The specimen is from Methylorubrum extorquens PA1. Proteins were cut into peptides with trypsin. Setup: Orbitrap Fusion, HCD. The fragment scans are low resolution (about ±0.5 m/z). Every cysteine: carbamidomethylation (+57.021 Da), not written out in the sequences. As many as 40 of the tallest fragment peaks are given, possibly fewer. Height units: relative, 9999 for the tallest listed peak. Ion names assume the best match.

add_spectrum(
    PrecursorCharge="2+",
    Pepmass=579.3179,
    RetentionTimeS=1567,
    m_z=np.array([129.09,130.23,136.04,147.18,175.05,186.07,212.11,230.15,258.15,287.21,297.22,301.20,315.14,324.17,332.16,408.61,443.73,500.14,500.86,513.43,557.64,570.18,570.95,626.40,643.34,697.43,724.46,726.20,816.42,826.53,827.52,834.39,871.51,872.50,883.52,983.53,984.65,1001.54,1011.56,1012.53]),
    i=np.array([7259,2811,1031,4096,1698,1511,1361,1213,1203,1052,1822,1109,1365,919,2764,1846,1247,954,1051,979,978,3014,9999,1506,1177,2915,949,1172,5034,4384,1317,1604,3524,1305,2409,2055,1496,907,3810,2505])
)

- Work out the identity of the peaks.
  147.18: y1 +K
332.16: y3 +GQ
129.09: b2 +AG
513.43: b5 +LRD
626.40: b6 +L
697.43: b7 +A
826.53: b8 +E
883.52: b9 +G
1011.56: b10 +Q
258.15: y2-NH3
983.53: a10
570.18: prec-H2O++
827.52: b8 13C

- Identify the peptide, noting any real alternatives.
  AGLRDLAEGQK, probability 99%

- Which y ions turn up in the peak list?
  y1 and y3.